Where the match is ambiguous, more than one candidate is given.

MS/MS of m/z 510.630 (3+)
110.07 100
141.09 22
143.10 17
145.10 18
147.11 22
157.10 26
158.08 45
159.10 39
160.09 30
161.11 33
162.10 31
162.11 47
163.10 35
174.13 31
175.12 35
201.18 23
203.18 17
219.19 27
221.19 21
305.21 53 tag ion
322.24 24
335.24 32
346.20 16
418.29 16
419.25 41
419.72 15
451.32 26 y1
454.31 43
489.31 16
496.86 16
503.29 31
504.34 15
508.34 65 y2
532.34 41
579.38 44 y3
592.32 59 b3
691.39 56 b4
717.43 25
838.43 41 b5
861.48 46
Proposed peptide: [iTRAQ8plex]-ATDVM[Oxidation]LAGK[iTRAQ8plex] (high, 99%)
Formula: C52[13C]14H116N16[15N]2O20S | Theoretical neutral mass: 1528.8744 Da | Share of listed intensity explained: 26% | Bond coverage: 6 of 8 | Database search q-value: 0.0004 | From protein: Adenosylhomocysteinase (PHATRDRAFT_18319, B7FT14) | Position in protein: 253-261 | Organism: Phaeodactylum tricornutum | Precursor neutral mass: 1528.868 Da | Order not shown by the fragments: A1-D3

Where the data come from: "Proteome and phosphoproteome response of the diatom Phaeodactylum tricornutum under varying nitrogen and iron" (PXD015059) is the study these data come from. The analysed material came from Phaeodactylum tricornutum. Sample details: material: cells. Enzymatic digestion was performed using trypsin. The mass spectrometer used for acquisition was LTQ Orbitrap Velos.